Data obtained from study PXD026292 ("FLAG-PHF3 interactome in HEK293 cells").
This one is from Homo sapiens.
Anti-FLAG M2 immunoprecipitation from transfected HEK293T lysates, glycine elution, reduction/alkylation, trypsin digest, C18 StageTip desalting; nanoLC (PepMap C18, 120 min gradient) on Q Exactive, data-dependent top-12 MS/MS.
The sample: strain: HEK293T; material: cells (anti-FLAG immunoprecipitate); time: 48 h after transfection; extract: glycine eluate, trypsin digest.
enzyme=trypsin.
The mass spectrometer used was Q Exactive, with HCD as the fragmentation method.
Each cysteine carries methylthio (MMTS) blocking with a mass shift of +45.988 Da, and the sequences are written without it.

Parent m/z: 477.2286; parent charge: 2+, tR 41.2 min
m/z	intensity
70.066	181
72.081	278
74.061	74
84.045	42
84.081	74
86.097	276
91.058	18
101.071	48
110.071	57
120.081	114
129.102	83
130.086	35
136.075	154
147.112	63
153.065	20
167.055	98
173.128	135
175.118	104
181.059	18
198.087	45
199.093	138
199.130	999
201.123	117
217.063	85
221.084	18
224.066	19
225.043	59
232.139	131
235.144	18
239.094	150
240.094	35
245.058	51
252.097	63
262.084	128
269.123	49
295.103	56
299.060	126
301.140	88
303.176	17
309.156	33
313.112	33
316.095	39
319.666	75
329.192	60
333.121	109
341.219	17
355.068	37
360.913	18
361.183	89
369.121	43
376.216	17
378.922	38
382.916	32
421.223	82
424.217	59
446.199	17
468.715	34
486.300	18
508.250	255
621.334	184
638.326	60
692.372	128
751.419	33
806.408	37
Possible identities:
1. M[Oxidation]NALFEGR (prob. 99%)
Cleavages seen: 7 of 7; Protein: Pinin (PNN, Q9H307); Position in protein: 263-270; Taxon: Homo sapiens; Precursor neutral mass: 952.443 Da; Residues whose order the peaks leave open: none
Peak labels:
imm. E-H2O: 84.045
imm. L/I: 86.097
imm. F: 120.081
y1+: 175.118
b2-CH4SO+: 198.087
y2+: 232.139
b2-NH3+: 245.058
b2+: 262.084
b3-CH4SO+: 269.123
b3-NH3+: 316.095
b3+: 333.121
y3+: 361.183
b4+: 446.199
precursor-NH3++: 468.715
y4+: 508.250
y5+: 621.334
y6+: 692.372
y7+: 806.408